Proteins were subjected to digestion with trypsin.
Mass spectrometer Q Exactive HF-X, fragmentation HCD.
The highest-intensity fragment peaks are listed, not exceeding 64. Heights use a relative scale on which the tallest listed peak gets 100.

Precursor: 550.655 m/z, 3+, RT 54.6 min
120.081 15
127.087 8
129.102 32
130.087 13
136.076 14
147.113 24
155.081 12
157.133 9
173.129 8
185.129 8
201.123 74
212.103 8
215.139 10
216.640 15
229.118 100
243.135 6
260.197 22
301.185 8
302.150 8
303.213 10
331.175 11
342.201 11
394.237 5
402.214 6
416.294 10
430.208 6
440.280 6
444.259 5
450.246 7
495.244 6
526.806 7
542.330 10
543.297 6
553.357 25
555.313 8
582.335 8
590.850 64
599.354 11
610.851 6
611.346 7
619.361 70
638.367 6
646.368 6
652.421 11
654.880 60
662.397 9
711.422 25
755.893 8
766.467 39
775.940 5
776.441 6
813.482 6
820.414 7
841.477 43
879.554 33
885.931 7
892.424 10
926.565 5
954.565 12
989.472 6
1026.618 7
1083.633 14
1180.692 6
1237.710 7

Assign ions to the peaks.
147.11: y1+; 303.21: y2+; 416.29: y3+; 553.36: y4+; 652.42: y5+; 766.47: y6+; 879.55: y7+; 440.28: y7++; 1026.62: y8+; 1083.63: y9+; 542.33: y9++; 1180.69: y10+; 590.85: y10++; 1237.71: y11+; 619.36: y11++; 654.88: y12++; 711.42: y13++; 775.94: y14++; 229.12: b2+; 342.20: b3+; 129.10: y1-H2O+; 130.09: y1-NH3+; 582.34: y10-NH3++; 610.85: y11-NH3++; 646.37: y12-NH3++; 201.12: a2+; 127.09: internal-GP-CO; 155.08: internal-GP; 157.13: internal-IA-CO; 185.13: internal-IA; 212.10: internal-GPG; 215.14: internal-EI-CO; 243.14: internal-EI; 302.15: internal-PGF; 120.08: F immonium; 776.44: y14++ isotope

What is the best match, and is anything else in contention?
VEIAGPGFINVHLRK [99%]

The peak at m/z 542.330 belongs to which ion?
At m/z 542.330 the ion is y9++, which denotes the last 9 residues (GFINVHLRK), charge 2+.